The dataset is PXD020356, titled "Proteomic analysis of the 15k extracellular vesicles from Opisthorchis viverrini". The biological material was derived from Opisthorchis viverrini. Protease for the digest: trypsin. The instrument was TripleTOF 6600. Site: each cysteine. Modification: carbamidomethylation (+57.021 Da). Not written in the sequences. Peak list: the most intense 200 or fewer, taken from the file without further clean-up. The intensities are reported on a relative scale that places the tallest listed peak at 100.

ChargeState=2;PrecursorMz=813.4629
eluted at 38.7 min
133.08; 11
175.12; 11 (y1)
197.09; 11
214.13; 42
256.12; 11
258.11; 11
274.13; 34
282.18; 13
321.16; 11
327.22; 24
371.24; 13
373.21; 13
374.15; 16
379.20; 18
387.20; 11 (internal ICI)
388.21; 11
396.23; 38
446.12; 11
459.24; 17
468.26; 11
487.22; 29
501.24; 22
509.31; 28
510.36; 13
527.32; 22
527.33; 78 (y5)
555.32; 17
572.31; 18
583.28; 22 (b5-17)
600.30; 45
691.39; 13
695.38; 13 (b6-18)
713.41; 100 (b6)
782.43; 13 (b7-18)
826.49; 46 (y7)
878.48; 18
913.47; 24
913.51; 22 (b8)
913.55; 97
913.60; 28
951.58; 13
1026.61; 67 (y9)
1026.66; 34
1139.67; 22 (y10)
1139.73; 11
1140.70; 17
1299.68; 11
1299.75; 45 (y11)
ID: VNICIISLWPGVVR
Confidence: 99%
Modifications: only the fixed ones | Calculated monoisotopic mass: 1624.9123 Da | Bonds covered: 8 of 13 | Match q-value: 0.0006 | Precursor neutral mass: 1624.911 Da | Stretches of unproven order: V1-I3, P10-V13